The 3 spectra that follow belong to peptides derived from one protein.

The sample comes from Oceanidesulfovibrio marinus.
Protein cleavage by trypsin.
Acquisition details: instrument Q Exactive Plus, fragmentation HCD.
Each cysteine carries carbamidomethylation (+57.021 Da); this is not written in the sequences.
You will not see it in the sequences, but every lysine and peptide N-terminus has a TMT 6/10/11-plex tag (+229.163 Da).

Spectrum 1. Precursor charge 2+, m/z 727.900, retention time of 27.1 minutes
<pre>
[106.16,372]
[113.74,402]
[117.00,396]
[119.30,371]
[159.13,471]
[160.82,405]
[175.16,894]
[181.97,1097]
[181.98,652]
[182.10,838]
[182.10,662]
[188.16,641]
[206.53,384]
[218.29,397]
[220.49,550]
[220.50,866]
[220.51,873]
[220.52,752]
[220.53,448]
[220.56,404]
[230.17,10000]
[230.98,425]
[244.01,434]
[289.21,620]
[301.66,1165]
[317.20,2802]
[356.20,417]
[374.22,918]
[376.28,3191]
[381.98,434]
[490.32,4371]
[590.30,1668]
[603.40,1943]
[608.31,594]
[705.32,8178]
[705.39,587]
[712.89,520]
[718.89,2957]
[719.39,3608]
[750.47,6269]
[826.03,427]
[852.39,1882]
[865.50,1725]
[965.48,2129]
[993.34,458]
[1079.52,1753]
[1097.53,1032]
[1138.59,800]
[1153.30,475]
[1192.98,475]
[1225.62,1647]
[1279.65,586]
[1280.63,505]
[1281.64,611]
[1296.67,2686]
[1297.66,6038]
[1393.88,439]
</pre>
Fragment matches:
y1+ +K 376.28
y2+ +N 490.32
y3+ +I 603.40
y4+ +F 750.47
y5+ +D 865.50
y8+ +GSE 1138.59
b1+ +S 317.20
b2+ +G 374.22
b4+ +SE 590.30
b5+ +D 705.32
b6+ +F 852.39
b7+ +I 965.48
b8+ +N 1079.52
a1+ 289.21
precursor-H2O++ 718.89
precursor-NH3++ 719.39
intact tag 230.17
Suggested sequence: SGSEDFINK
Conf.: 99%
Other candidates: none close

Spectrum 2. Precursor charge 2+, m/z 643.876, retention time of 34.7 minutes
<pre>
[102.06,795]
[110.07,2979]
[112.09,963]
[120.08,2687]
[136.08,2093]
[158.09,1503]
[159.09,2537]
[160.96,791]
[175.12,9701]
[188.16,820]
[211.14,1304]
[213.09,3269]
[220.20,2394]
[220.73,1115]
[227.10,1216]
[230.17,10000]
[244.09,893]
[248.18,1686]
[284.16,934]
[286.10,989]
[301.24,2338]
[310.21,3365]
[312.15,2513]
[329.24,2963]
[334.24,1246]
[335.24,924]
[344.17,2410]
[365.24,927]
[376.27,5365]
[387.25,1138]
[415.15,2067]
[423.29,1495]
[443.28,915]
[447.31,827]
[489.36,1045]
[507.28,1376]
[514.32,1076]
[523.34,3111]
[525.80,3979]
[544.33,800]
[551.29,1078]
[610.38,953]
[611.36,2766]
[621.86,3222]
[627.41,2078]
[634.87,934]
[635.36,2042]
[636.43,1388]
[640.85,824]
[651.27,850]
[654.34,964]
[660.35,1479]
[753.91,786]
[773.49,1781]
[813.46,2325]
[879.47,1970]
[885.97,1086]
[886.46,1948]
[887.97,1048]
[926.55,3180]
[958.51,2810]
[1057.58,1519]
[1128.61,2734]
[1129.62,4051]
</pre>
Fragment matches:
y1+ +R 175.12
y8+ 958.51
b1+ +V 329.24
b2+ +N 443.28
b3+ +T 544.33
b6+ +TPA 813.46
b7+ +L 926.55
y1-NH3+ 158.09
y2-NH3+ 344.17
a1+ 301.24
precursor-H2O++ 634.87
precursor-NH3++ 635.36
Imm-R-NH3 112.09
Imm-W 159.09
intact tag 230.17
Suggested sequence: VNTTPALWR
Conf.: 99%
Other candidates: none close

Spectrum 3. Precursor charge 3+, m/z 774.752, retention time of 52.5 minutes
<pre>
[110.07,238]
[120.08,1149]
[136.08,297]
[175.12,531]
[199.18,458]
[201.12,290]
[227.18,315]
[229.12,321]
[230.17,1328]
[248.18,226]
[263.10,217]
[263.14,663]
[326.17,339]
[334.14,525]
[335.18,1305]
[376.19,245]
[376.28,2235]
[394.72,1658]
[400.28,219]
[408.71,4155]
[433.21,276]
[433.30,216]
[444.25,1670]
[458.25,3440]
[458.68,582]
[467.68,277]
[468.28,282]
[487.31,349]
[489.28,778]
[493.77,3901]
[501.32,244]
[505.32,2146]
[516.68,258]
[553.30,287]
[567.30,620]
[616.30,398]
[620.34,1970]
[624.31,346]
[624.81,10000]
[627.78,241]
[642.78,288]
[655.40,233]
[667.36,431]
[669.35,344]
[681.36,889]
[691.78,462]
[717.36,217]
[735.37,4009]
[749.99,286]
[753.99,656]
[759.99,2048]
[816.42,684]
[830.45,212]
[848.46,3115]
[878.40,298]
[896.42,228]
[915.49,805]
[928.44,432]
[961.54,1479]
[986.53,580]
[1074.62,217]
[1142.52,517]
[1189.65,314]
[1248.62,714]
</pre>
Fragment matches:
y1+ +K 376.28
y2+ +E 505.32
y3+ +D 620.34
y4+ +D 735.37
y5+ +L 848.46
y6+ +L 961.54
y7+ +I 1074.62
y8+ +D 1189.65
b2+ +TH 468.28
b4+ +SN 669.35
b4++ 335.18
b5+ +F 816.42
b5++ 408.71
b6+ +V 915.49
b6++ 458.25
b7+ +A 986.53
b7++ 493.77
b8++ +F 567.30
b9+ +D 1248.62
b9++ 624.81
b10++ +I 681.36
y2-H2O+ 487.31
y4-H2O+ 717.36
y5-H2O+ 830.45
b4-H2O++ 326.17
b9-NH3++ 616.30
internal IL-CO 199.18
internal DI-CO 201.12
internal IL 227.18
internal DI 229.12
internal FD 263.10
internal AFD 334.14
internal FDI 376.19
internal VAFD 433.21
Imm-H 110.07
Imm-F 120.08
intact tag 230.17
Suggested sequence: THSNFVAFDILLDDEK
Conf.: 99%
Other candidates: none close

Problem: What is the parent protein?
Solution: Chaperone protein HtpG (htpG, A0ABX6NKX9).

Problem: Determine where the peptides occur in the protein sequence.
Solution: SGSEDFINK (102-110), THSNFVAFDILLDDEK (212-227), VNTTPALWR (228-236).

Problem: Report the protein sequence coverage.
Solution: They cover 5% of the protein, 34 of its 646 residues.